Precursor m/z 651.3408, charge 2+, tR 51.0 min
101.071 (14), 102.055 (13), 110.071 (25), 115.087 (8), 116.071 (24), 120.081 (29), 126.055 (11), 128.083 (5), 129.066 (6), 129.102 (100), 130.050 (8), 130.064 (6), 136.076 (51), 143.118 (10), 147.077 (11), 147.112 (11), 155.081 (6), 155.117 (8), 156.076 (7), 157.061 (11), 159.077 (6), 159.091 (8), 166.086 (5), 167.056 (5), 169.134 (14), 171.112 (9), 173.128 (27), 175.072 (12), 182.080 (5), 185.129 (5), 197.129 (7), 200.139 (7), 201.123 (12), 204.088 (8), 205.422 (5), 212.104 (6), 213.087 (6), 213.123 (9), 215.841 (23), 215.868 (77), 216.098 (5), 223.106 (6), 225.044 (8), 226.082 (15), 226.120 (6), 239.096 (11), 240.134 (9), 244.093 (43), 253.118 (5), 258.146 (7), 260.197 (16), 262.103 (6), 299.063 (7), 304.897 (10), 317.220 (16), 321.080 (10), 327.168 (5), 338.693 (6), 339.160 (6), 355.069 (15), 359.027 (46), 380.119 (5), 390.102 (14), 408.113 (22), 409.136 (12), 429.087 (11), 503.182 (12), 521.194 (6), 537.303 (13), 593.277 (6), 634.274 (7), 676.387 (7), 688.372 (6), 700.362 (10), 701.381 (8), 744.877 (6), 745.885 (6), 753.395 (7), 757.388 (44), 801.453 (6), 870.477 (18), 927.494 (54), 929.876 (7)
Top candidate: SSSLGLGYGYGLK
How sure: firm
Other contenders: none
Intensity explained: 37%; Backbone bonds with an ion: 10 of 12; Source protein: Uncharacterized protein (HERILL_LOCUS8358, A0A7R8URQ8); Protein positions: 584-596; Organism: Hermetia illucens; Neutral mass: 1300.667 Da; Order not shown by the fragments: G9-Y10
Peak labels:
129.102 → y1-H2O
136.076 → imm. Y
147.077 → a2
147.112 → y1
157.061 → b2-H2O
175.072 → b2
240.134 → internal-SLG-H2O
244.093 → b3-H2O
258.146 → internal-SLG
260.197 → y2
262.103 → b3
317.220 → y3
537.303 → y5
700.362 → y6
757.388 → y7
870.477 → y8
927.494 → y9

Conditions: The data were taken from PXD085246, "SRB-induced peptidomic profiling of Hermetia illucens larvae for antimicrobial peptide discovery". Species of origin: Hermetia illucens. Experimental condition: material: whole larvae; time: fifth-instar larvae, 24 h after challenge; treatment: untreated control; extract: 8 M urea lysate, ultrafiltration filtrate (peptides). The peptides were not produced by a protease digestion step. Tandem mass spectra were obtained on Q Exactive HF-X by means of HCD fragmentation.